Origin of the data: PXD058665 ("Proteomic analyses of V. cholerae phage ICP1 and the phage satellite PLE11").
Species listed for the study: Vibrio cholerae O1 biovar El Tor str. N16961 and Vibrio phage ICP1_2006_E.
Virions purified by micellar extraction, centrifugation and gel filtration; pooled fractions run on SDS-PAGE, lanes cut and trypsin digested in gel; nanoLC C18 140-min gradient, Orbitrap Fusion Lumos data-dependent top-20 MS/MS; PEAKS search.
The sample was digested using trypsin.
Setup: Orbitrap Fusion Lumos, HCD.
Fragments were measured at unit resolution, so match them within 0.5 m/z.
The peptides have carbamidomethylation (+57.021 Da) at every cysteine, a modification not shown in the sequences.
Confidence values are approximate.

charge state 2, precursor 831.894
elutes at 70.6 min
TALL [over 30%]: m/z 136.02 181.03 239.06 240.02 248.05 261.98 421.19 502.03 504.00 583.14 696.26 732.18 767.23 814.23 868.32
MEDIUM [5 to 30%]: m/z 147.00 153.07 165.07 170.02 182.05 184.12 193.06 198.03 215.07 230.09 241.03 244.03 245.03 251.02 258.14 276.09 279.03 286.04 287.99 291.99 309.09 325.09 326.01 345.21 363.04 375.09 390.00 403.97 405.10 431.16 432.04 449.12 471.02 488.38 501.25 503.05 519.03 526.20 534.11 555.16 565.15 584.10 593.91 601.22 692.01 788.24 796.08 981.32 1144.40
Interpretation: NM(+15.99)QEYLTALGYDTK
Match probability: 0.99
Chemical formula: C72H111N17O26S; Intensity explained: 37%; Bond coverage: 12 of 13; Order not fixed by the main ion series: N1-M2
Interpreted peaks:
m/z 136.02: Imm-Y
m/z 147.00: y1+
m/z 230.09: y2-H2O+
m/z 244.03: b2-H2O+
m/z 245.03: b2-NH3+
m/z 248.05: y2+
m/z 261.98: b2+
m/z 363.04: y3+
m/z 390.00: b3+
m/z 502.03: b4-NH3+
m/z 519.03: b4+
m/z 526.20: y4+
m/z 565.15: y5-H2O+
m/z 583.14: y5+
m/z 584.10: y5+ 13C
m/z 696.26: y6+
m/z 767.23: y7+
m/z 868.32: y8+
m/z 981.32: y9+
m/z 1144.40: y10+